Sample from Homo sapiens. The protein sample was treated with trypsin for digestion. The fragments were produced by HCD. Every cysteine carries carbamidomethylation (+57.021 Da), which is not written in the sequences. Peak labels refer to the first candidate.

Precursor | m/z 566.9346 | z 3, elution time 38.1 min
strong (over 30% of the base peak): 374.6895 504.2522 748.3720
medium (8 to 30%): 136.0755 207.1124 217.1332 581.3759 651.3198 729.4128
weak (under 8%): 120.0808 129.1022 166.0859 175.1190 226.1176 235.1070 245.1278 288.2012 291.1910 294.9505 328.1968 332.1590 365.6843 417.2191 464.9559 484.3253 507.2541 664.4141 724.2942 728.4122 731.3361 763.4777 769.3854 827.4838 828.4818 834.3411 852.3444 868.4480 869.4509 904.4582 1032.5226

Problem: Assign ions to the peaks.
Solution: 175.1190 -> y1; 417.2191 -> y4; 504.2522 -> y5; 651.3198 -> y6; 748.3720 -> y7; 374.6895 -> y7++; 904.4582 -> y9; 1032.5226 -> y11; 235.1070 -> b2; 724.2942 -> b7; 365.6843 -> y7-H2O++; 834.3411 -> b9-H2O; 207.1124 -> a2; 217.1332 -> internal PF-CO; 245.1278 -> internal PF; 332.1590 -> internal PFS; 120.0808 -> imm F; 136.0755 -> imm Y

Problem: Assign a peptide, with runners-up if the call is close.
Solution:
#1 AYETMAGAGVPFSANGR [0.99]
Likely interfering peptide: LGPQASSQVVM[Oxidation]PPLVR, 3+, precursor 565.65. Ions: 484.3253 -> y4; 581.3759 -> y5; 728.4122 -> y6; 769.3854 -> b8; 827.4838 -> y7; 868.4480 -> b9